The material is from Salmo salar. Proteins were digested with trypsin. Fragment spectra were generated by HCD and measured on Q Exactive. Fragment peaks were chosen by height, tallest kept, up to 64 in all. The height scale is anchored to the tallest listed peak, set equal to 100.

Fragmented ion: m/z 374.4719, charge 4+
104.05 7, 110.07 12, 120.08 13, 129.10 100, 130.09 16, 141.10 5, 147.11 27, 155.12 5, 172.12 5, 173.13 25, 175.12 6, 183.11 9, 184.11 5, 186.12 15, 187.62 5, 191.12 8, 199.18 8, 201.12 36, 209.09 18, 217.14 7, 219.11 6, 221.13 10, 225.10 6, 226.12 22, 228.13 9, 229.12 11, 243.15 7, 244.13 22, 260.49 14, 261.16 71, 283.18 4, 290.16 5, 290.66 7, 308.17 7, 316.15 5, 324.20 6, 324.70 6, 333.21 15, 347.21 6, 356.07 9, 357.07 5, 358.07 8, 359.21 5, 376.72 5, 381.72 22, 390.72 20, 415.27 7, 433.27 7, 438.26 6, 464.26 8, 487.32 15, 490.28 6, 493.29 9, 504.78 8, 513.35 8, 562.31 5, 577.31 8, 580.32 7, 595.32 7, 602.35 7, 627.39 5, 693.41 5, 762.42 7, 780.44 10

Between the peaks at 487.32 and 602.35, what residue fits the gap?
The spacing comes out at 115.03. That corresponds to aspartate (D), residue mass 115.03.

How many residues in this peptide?
14 residues long.

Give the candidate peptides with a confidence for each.
1. GKGIHSISIDLINK - 0.99

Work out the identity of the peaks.
129.10 -> y1-H2O+; 261.16 -> y2+; 201.12 -> internal SI; 147.11 -> y1+; 173.13 -> internal SI-CO; 244.13 -> y2-NH3+; 226.12 -> b3-NH3+; 381.72 -> b8-H2O++; 390.72 -> b8++; 130.09 -> y1-NH3+; 487.32 -> y4+; 186.12 -> b2+; 110.07 -> immonium H; 229.12 -> internal ID; 780.44 -> b8+; 228.13 -> internal IN; 183.11 -> internal SI-H2O; 493.29 -> b5+; 504.78 -> b10++; 290.66 -> b6++; 762.42 -> b8-H2O+; 580.32 -> b6+; 602.35 -> y5+; 308.17 -> internal GIH; 243.15 -> b3+; 438.26 -> b9-H2O++; 347.21 -> b7++; 225.10 -> internal HS; 187.62 -> y3++; 693.41 -> b7+; 316.15 -> internal SID; 562.31 -> b6-H2O+

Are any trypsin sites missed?
1; cleavage was missed after K2.

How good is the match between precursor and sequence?
Calc. m/z 374.4714, error +1.3 ppm.

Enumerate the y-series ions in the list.
y1, y2, y3, y4 and y5.